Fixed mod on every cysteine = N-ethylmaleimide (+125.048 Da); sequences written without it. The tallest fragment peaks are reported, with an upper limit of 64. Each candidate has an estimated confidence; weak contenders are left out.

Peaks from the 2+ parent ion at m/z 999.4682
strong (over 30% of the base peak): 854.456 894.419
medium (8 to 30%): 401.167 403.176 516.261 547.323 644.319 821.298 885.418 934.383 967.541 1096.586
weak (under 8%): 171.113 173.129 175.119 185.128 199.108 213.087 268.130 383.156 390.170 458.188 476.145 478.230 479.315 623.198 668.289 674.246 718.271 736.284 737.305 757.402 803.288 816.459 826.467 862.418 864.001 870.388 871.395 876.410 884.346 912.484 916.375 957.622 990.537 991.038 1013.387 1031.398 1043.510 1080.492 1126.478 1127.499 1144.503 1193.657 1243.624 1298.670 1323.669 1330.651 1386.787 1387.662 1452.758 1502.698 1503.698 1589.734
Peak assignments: 175.12 is y1 +R | 403.18 is y2 +C | 516.26 is y3 +I | 644.32 is y4 +Q | 757.40 is y5 +I | 854.46 is y6 +P | 967.54 is y7 +L | 1096.59 is y8 +E | 1243.62 is y9 +M(ox) | 1330.65 is y10 +S | 1387.66 is y11 +G | 1502.70 is y12 +D | 1589.73 is y13 +S | 894.42 is y15(2+) +PT | 668.29 is b7 | 1031.40 is b10 +SM(ox)E | 1323.67 is y11-CH4SO | 862.42 is y15-CH4SO(2+) | 885.42 is y15-H2O(2+) | 478.23 is b5-H2O | 737.31 is b8-H2O | 884.35 is b9-H2O | 1013.39 is b10-H2O | 1080.49 is b11-CH4SO | 1126.48 is b11-H2O | 171.11 is internal PT-CO | 199.11 is internal PT | 390.17 is internal M(ox)EL | 401.17 is internal PTSD | 458.19 is internal PTSDG | 1503.70 is y12 13C
Likeliest peptide: (pyro)-QVPTSDGSM(ox)ELPIQICR - 0.99
Modified residues: cyclisation to pyroglutamate on the N-terminus and oxidation on M9
Elemental formula: C84H136N22O30S2
Theoretical neutral mass: 1996.9234 Da
Error: -0.8 ppm
Cleavages seen: 14 of 16
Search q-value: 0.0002
Observed mass: 1996.922 Da

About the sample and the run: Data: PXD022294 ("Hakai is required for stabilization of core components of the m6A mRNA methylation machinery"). The specimen is from Drosophila melanogaster. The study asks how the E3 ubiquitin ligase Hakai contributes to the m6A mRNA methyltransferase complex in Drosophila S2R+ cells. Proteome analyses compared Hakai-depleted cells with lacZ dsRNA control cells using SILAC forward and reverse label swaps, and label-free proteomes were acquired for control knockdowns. Sample details: strain: S2R+; material: cells; silac mix: Hakai knockdown (heavy) vs lacZ control knockdown (light), forward. Proteins were subjected to digestion with trypsin. Recorded with HCD fragmentation (instrument: Q Exactive Plus).